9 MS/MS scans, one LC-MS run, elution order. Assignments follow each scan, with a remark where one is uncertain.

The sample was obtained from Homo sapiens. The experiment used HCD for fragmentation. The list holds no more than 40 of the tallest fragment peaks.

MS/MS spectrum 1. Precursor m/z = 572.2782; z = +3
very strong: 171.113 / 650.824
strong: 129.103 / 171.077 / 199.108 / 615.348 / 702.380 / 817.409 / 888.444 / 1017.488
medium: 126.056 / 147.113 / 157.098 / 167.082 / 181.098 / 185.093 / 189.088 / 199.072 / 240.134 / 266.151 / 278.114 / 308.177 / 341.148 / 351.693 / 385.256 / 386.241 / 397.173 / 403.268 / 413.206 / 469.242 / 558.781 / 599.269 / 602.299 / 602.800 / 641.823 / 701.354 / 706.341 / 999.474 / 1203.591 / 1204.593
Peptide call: Q(deam)SPTPSVEADSPDQKK
Confidence: 0.99
Modified residues: deamidation on Q1 | Formula: C71H115N19O30 | Protein match: GRAM domain-containing protein 2B (GRAMD2B, Q96HH9) | Precursor neutral mass: 1713.813 Da
What each peak is: 129.103 y1-H2O, 147.113 y1, 157.098 internal SP-CO, 167.082 internal SP-H2O, 171.113 internal PT-CO, 181.098 internal PT-H2O, 185.093 internal SP, 189.088 a2, 199.072 b2-H2O, 199.108 internal PT, 308.177 y5^2, 341.148 internal PDQ, 351.693 y6^2, 385.256 y3-H2O, 386.241 y3-NH3, 397.173 b4-H2O, 403.268 y3, 413.206 internal PSVE, 469.242 internal PDQK, 558.781 y10^2, 599.269 b6, 602.299 y11^2, 602.800 y11^2 M+1, 615.348 y5, 641.823 y12-H2O^2, 650.824 y12^2, 701.354 y13^2, 702.380 y6, 817.409 y7, 888.444 y8, 999.474 y9-H2O, 1017.488 y9, 1203.591 y11, 1204.593 y11 M+1

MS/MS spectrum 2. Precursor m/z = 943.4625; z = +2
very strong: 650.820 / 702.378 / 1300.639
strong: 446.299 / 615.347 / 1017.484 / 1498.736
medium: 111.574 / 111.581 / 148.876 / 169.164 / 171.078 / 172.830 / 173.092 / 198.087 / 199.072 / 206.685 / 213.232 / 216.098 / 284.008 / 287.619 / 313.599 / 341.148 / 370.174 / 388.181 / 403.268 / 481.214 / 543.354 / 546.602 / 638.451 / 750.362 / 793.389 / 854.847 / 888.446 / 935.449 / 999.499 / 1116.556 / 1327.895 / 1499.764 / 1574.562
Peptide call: TAQSPTPSVEADSPDQKK
Confidence: 0.99
Modified residues: none | Formula: C78H128N22O32 | Protein match: GRAM domain-containing protein 2B (GRAMD2B, Q96HH9) | Precursor neutral mass: 1884.910 Da
What each peak is: 173.092 b2, 198.087 internal QS-H2O, 216.098 internal QS, 341.148 internal PDQ, 370.174 b4-H2O, 388.181 b4, 403.268 y3, 615.347 y5, 650.820 y12^2, 702.378 y6, 793.389 y15^2, 888.446 y8, 1017.484 y9, 1116.556 y10, 1300.639 y12, 1498.736 y14

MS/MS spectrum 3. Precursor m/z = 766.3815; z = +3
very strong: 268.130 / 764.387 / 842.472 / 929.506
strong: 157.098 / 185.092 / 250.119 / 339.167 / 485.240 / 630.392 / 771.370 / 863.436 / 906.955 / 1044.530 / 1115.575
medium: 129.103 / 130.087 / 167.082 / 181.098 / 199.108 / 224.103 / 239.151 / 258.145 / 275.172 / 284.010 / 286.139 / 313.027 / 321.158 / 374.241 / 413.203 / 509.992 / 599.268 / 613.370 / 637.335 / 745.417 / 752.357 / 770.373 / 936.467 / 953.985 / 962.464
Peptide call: SPTAQSPTPSVEADSPDQ(deam)KKII
Confidence: 0.90
Modified residues: deamidation on Q18 | Formula: C98H161N25O38 | Protein match: GRAM domain-containing protein 2B (GRAMD2B, Q96HH9) | Precursor neutral mass: 2296.123 Da
What each peak is: 157.098 a2, 167.082 b2-H2O, 181.098 internal PT-H2O, 185.092 b2, 199.108 internal PT, 258.145 a3, 268.130 b3-H2O, 286.139 b3, 339.167 b4-H2O, 413.203 internal PSVE, 485.240 b5, 752.357 b8-H2O, 764.387 y14^2, 770.373 b8, 863.436 y16^2, 906.955 y17^2, 929.506 y8, 962.464 y18-NH3^2, 1044.530 y9, 1115.575 y10

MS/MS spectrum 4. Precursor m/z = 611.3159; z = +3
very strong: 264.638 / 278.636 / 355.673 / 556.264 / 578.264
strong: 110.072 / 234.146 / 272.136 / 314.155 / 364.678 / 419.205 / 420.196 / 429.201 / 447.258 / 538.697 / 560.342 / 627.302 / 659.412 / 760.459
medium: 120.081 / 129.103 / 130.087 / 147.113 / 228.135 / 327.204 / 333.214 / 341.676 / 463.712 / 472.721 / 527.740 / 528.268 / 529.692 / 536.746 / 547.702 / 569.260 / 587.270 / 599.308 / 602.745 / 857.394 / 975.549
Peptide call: RDFHATESQTVLNVSK
Confidence: 0.99
Modified residues: none | Formula: C78H126N24O27 | Protein match: GRAM domain-containing protein 2B (GRAMD2B, Q96HH9) | Precursor neutral mass: 1830.926 Da
What each peak is: 110.072 Imm-H, 120.081 Imm-F, 129.103 y1-H2O, 130.087 y1-NH3, 147.113 y1, 228.135 internal LN, 234.146 y2, 272.136 b2, 278.636 b4^2, 314.155 b5^2, 327.204 internal VLN, 333.214 y3, 355.673 b6-H2O^2, 364.678 b6^2, 419.205 b3, 420.196 b7-H2O^2, 429.201 b7^2, 447.258 y4, 463.712 b8-H2O^2, 472.721 b8^2, 527.740 b9-H2O^2, 528.268 a4, 536.746 b9^2, 556.264 b4, 560.342 y5, 578.264 b10-H2O^2, 587.270 b10^2, 599.308 a5, 627.302 b5, 659.412 y6, 760.459 y7, 857.394 b7, 975.549 y9

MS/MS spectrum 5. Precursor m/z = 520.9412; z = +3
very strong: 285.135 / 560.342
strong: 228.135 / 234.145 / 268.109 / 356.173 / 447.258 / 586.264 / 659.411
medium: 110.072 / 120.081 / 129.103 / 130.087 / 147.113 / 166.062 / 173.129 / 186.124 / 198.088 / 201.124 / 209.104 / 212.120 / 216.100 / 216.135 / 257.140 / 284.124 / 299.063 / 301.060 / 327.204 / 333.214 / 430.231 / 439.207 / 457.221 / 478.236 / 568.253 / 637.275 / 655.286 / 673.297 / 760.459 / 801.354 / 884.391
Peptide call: FHATESQTVLNVSK
Confidence: 0.99
Modified residues: none | Formula: C68H109N19O23 | Protein match: GRAM domain-containing protein 2B (GRAMD2B, Q96HH9) | Precursor neutral mass: 1559.802 Da
What each peak is: 110.072 Imm-H, 120.081 Imm-F, 129.103 y1-H2O, 130.087 y1-NH3, 147.113 y1, 173.129 internal TV-CO, 198.088 internal SQ-H2O, 201.124 internal TV, 209.104 internal HA, 216.100 internal SQ, 216.135 y2-H2O, 228.135 internal LN, 234.145 y2, 257.140 a2, 285.135 b2, 327.204 internal VLN, 333.214 y3, 356.173 b3, 430.231 y4-NH3, 439.207 b4-H2O, 447.258 y4, 457.221 b4, 560.342 y5, 568.253 b5-H2O, 586.264 b5, 655.286 b6-H2O, 659.411 y6, 673.297 b6, 760.459 y7, 801.354 b7, 884.391 b8-H2O

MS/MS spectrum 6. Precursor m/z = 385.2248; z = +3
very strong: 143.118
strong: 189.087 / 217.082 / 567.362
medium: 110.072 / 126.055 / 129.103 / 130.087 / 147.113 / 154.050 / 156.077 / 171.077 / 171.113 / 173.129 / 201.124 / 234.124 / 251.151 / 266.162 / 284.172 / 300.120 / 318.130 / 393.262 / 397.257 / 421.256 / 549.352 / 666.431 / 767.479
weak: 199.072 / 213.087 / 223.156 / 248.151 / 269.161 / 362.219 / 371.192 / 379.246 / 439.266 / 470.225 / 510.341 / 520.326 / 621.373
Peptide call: GLSETVGILHK
Confidence: 0.99
Modified residues: none | Formula: C51H88N14O16 | Protein match: GRAM domain-containing protein 2B (GRAMD2B, Q96HH9) | Precursor neutral mass: 1152.653 Da
What each peak is: 110.072 Imm-H, 129.103 y1-H2O, 130.087 y1-NH3, 143.118 a2, 147.113 y1, 171.113 b2, 173.129 internal LS-CO, 189.087 internal SE-CO, 199.072 internal SE-H2O, 201.124 internal LS, 217.082 internal SE, 223.156 internal LH-CO, 251.151 internal LH, 266.162 y2-H2O, 284.172 y2, 300.120 internal SET-H2O, 318.130 internal SET, 379.246 y3-H2O, 397.257 y3, 421.256 internal GILH, 470.225 b5-H2O, 510.341 y4, 567.362 y5, 666.431 y6, 767.479 y7

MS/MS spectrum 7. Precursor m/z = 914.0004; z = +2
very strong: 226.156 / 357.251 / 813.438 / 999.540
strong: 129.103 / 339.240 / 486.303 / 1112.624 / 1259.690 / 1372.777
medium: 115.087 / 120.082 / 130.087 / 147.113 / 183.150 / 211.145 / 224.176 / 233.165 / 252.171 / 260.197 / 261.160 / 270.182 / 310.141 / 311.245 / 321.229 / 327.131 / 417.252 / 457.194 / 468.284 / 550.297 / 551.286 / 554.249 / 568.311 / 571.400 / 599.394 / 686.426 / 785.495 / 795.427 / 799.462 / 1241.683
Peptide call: (ac)-FHKLFLSVPTEEPLK
Confidence: 0.90
Modified residues: acetylation on the N-terminus | Formula: C88H135N19O23 | Protein match: GRAM domain-containing protein 2B (GRAMD2B, Q96HH9) | Precursor neutral mass: 1825.986 Da
What each peak is: 120.082 Imm-F, 129.103 y1-H2O, 130.087 y1-NH3, 147.113 y1, 183.150 internal PL-CO, 211.145 internal PL, 233.165 internal LF-CO, 260.197 y2, 261.160 internal LF, 339.240 y3-H2O, 357.251 y3, 457.194 internal PTEE, 468.284 y4-H2O, 554.249 internal PTEEP, 795.427 y7-H2O, 813.438 y7, 999.540 y9, 1112.624 y10, 1241.683 y11-H2O, 1259.690 y11, 1372.777 y12

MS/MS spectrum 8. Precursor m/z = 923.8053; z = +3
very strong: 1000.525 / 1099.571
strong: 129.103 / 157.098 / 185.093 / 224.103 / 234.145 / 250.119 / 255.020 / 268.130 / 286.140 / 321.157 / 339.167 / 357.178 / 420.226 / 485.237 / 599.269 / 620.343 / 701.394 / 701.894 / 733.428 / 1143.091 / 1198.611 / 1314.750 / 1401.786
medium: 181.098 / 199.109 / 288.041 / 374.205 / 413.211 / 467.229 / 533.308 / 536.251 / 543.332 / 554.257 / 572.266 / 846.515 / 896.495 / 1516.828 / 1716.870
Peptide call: SPTAQSPTPSVEADSPDQKKIISLWS
Confidence: 0.90
Modified residues: none | Formula: C121H193N31O43 | Protein match: GRAM domain-containing protein 2B (GRAMD2B, Q96HH9) | Precursor neutral mass: 2768.394 Da
What each peak is: 157.098 a2, 181.098 internal PT-H2O, 185.093 b2, 199.109 internal PT, 268.130 b3-H2O, 286.140 b3, 339.167 b4-H2O, 357.178 b4, 467.229 b5-H2O, 485.237 b5, 543.332 y9-NH3^2, 554.257 b6-H2O, 572.266 b6, 599.269 internal PSVEAD, 701.394 y12^2, 701.894 y12^2 M+1, 846.515 y7, 1000.525 y18^2, 1099.571 y20^2, 1143.091 y21^2, 1198.611 y22-NH3^2, 1314.750 y11, 1401.786 y12, 1516.828 y13, 1716.870 y15

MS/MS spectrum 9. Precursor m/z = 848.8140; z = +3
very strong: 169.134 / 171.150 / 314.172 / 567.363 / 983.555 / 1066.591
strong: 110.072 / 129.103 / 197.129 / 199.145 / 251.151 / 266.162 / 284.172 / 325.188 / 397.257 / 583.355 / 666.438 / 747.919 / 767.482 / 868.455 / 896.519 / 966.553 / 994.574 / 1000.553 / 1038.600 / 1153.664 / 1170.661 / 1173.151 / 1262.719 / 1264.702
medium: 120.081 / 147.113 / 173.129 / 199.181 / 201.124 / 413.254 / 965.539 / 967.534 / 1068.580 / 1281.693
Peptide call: RVPEGKAKSLPVQGLSETVGILHK at M+1
Confidence: 0.60
Also possible: RVPEGKAKSLPVQ(deam)GLSETVGILHK - 0.30
Protein match: GRAM domain-containing protein 2B (GRAMD2B, Q96HH9) | Precursor neutral mass: 2543.420 Da (M+1 peak)
What each peak is under the best match: 110.072 Imm-H, 129.103 y1-H2O, 147.113 y1, 169.134 internal VP-CO, 173.129 internal SL-CO, 197.129 internal VP, 201.124 internal SL, 251.151 internal LH, 266.162 y2-H2O, 284.172 y2, 325.188 b6-H2O^2, 397.257 y3, 567.363 y5, 666.438 y6, 767.482 y7, 896.519 y8, 965.539 y9-H2O, 983.555 y9, 994.574 y19-NH3^2, 1153.664 y11, 1264.702 y12-NH3